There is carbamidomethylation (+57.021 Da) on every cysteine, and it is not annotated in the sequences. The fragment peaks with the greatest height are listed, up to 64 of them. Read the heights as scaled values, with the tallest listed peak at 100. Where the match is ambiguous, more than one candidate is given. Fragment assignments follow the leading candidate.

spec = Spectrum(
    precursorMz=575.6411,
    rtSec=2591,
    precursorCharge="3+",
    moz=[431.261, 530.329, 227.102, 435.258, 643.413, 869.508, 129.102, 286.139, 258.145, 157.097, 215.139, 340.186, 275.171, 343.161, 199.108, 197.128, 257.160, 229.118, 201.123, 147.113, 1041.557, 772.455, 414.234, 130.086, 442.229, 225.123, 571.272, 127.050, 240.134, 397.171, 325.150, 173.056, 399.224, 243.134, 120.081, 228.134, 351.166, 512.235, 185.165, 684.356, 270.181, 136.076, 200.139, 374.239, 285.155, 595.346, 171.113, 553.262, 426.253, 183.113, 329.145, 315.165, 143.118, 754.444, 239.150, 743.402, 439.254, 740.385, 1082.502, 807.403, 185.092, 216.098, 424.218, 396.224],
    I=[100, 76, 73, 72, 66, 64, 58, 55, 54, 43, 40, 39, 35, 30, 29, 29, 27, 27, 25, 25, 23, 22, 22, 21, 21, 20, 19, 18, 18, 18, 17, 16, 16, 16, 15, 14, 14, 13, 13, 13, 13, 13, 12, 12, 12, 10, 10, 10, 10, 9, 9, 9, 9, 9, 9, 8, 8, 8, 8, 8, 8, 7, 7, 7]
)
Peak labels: y1-H2O (129.102), y1-NH3 (130.086), int LG-CO (143.118), y1 (147.113), int GV (157.097), int LG (171.113), b2 (173.056), int PE-CO (199.108), int VQ-CO (200.139), int DL-CO (201.123), int EI-CO (215.139), int EI-H2O (225.123), int PE (227.102), int VQ (228.134), int DL (229.118), int EI (243.134), y2-H2O (257.160), a3 (258.145), int LGV (270.181), y2 (275.171), int GVQ (285.155), b3 (286.139), a4 (315.165), b4-H2O (325.150), int PEL (340.186), b4 (343.161), y3 (374.239), int LGVE (399.224), y4-NH3 (414.234), b5-H2O (424.218), y8-H2O++ (426.253), y4 (431.261), y8++ (435.258), int PELV (439.254), b5 (442.229), y5 (530.329), b6-H2O (553.262), b6 (571.272), int PELVGV (595.346), y6 (643.413), b7 (684.356), y7-H2O (754.444), y7 (772.455), y8 (869.508), y10 (1041.557), b11 (1082.502)
Top candidate: GDLGVEIGDPELVGVQK
Estimated confidence: confident, 99%
Precursor error: +1.3 ppm
Share of listed intensity explained: 85%
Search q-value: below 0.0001
Source protein: Pyruvate kinase (pykA, B6ERK0)
Protein positions: 251-267

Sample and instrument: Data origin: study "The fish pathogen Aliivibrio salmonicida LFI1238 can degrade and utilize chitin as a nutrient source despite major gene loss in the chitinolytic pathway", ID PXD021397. The sample is from Aliivibrio salmonicida LFI1238. Recorded for this sample: strain: LFI1238; medium: minimal medium with 1% beta-chitin as sole carbon source; time: mid-exponential phase. The enzyme used for digestion was trypsin. Spectra were acquired by HCD fragmentation; the instrument was Q Exactive.